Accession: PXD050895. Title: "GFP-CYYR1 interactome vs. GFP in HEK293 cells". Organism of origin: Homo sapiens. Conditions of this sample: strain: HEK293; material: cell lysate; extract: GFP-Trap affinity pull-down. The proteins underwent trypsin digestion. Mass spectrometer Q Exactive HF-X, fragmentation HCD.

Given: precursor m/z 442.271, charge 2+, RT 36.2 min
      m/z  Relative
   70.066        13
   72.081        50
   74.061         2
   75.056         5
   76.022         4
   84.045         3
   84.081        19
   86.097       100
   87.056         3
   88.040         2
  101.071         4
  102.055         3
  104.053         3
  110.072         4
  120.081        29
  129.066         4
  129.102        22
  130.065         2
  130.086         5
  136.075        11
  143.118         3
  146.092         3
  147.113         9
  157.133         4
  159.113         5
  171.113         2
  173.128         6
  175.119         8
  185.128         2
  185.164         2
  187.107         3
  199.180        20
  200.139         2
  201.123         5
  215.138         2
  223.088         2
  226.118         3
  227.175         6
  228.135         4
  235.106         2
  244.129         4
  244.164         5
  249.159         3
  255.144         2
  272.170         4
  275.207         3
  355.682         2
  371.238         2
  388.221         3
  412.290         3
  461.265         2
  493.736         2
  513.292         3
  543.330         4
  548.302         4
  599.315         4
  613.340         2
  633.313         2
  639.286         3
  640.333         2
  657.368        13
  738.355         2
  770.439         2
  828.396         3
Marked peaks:
m/z 70.066: imm P
m/z 72.081: imm V
m/z 74.061: imm T
m/z 86.097: imm L/I
m/z 87.056: imm N
m/z 143.118: internal AV-CO
m/z 171.113: internal AV
m/z 175.119: y1
m/z 199.180: a2
m/z 200.139: internal LN-CO
m/z 227.175: b2
m/z 228.135: internal LN
m/z 255.144: y2-NH3
m/z 272.170: y2
m/z 371.238: y3
m/z 543.330: y5
m/z 640.333: y6-NH3
m/z 657.368: y6
m/z 770.439: y7
Call: LLNTAVPR
Estimated confidence: 99%
Modified residues: none
Formula: C39H70N12O11
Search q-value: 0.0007
Source protein: Phosphatidylinositol-3,5-bisphosphate 3-phosphatase MTMR4 (MTMR4, Q9NYA4)
Residues: 704-711
Species: Homo sapiens
Order not fixed by the main ion series: T4-A5